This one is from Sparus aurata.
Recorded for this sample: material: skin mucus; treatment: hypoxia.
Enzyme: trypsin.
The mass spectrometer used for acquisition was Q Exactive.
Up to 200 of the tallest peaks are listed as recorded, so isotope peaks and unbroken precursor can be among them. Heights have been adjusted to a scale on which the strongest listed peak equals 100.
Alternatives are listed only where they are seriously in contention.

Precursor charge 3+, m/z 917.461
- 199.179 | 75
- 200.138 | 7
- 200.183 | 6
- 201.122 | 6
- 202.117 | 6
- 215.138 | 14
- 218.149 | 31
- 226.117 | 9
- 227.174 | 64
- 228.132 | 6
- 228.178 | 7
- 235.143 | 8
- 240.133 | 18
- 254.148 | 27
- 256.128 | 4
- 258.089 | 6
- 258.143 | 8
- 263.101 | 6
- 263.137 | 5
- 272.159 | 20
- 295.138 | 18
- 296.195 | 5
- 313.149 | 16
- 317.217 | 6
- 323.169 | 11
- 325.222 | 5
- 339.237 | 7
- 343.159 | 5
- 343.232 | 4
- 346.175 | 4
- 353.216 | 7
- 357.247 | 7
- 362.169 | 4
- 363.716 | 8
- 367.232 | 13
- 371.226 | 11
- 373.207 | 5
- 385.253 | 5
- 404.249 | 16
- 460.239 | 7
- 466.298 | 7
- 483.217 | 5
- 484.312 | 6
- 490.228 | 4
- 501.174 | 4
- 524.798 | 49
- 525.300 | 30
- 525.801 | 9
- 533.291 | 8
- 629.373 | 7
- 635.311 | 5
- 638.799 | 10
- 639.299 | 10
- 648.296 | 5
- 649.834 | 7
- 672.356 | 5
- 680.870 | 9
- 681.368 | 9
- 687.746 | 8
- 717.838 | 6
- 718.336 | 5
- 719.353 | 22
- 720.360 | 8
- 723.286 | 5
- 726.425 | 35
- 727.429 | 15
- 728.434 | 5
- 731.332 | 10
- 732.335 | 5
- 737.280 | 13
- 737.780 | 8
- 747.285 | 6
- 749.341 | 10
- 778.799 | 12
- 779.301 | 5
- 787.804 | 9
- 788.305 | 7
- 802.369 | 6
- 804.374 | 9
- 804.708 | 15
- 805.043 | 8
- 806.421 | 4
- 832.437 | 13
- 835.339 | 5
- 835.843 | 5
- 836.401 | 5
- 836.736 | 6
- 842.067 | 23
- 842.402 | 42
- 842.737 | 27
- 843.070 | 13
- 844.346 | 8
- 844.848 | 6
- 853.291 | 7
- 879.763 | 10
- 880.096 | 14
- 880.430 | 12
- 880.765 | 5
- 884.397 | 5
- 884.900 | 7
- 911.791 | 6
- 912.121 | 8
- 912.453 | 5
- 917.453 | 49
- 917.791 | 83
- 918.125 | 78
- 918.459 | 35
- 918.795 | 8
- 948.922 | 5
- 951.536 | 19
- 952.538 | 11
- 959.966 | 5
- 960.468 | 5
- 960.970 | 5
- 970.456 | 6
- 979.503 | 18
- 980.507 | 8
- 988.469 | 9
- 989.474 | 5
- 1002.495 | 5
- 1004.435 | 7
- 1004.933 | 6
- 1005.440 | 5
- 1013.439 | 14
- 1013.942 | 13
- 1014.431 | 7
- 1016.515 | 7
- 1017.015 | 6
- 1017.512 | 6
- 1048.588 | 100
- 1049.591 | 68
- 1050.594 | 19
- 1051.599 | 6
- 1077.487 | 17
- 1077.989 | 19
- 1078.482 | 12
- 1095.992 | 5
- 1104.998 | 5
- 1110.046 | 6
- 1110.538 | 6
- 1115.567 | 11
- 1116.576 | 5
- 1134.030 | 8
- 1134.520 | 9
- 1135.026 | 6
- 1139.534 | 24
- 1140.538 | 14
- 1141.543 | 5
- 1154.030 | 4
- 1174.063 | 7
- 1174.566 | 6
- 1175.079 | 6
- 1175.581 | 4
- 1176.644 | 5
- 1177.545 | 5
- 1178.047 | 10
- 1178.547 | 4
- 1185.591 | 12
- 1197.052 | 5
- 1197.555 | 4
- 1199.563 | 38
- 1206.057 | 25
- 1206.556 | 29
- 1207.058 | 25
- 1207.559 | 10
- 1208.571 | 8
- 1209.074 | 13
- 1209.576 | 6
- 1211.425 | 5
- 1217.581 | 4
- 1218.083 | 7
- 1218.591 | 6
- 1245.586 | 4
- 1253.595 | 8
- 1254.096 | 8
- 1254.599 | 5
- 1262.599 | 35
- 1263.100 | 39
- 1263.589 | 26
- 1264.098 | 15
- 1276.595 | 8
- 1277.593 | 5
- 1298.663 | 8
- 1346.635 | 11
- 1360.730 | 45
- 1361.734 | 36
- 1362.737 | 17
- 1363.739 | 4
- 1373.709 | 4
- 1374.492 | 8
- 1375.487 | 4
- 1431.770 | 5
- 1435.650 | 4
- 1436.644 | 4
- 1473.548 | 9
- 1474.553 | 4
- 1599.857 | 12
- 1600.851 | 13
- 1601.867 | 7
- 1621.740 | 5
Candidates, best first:
  IIIGSLKEEFGEGTHC(+57.02)FIGEESVAK [99%]
Molecular formula: C122H192N30O40S
Theoretical neutral mass: 2749.3633 Da
Matched intensity: 49%
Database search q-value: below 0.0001
From protein: Inositol-1-monophosphatase (LOC115570187, A0A671WEN1)
Species: Sparus aurata
Observed mass: 2749.361 Da
Residues the ladder does not order: F10-E12, G13-T14, G19-E20, A24-K25
Fragment ions:
199.179,a2
200.138,y2-H2O
200.183,a2 13C
201.122,y2-NH3
218.149,y2
227.174,b2
228.178,b2 13C
258.143,y5-H2O²⁺
317.217,y3
353.216,LKE-H2O internal
371.226,LKE internal
404.249,y4
466.298,b5-H2O
484.312,b5
533.291,y5
638.799,y11²⁺
639.299,y11²⁺ 13C
717.838,y13²⁺
718.336,y13²⁺ 13C
719.353,y7
720.360,y7 13C
804.374,y22³⁺
804.708,y22³⁺ 13C
805.043,y22³⁺ 13C2
806.421,b15²⁺
832.437,y8
842.067,y23³⁺
842.402,y23³⁺ 13C
842.737,y23³⁺ 13C2
843.070,y23³⁺ 13C3
879.763,y24³⁺
880.096,y24³⁺ 13C
880.430,y24³⁺ 13C2
880.765,y24³⁺ 13C3
884.397,y16²⁺
884.900,y16²⁺ 13C
917.453,precursor³⁺
917.791,precursor³⁺ 13C
918.125,precursor³⁺ 13C2
918.459,precursor³⁺ 13C3
948.922,y17²⁺
959.966,b17²⁺
960.468,b17²⁺ 13C
960.970,b17²⁺ 13C2
979.503,y9
980.507,y9 13C
1004.435,y18-H2O²⁺
1004.933,y18-H2O²⁺ 13C
1005.440,y18-H2O²⁺ 13C2
1013.439,y18²⁺
1013.942,y18²⁺ 13C
1016.515,b18²⁺
1017.015,b18²⁺ 13C
1017.512,b18²⁺ 13C2
1077.487,y19²⁺
1077.989,y19²⁺ 13C
1078.482,y19²⁺ 13C2
1134.030,y20²⁺
1139.534,y10
1140.538,y10 13C
1141.543,y10 13C2
1174.063,b21²⁺
1174.566,b21²⁺ 13C
1177.545,y21²⁺
1178.047,y21²⁺ 13C
1178.547,y21²⁺ 13C2
1197.052,y22-H2O²⁺
1197.555,y22-H2O²⁺ 13C
1206.057,y22²⁺
1206.556,y22²⁺ 13C
1207.058,y22²⁺ 13C2
1207.559,y22²⁺ 13C3
1217.581,b22²⁺
1218.083,b22²⁺ 13C
1218.591,b22²⁺ 13C2
1253.595,y23-H2O²⁺
1254.096,y23-H2O²⁺ 13C
1254.599,y23-H2O²⁺ 13C2
1262.599,y23²⁺
1263.100,y23²⁺ 13C
1276.595,y11
1277.593,y11 13C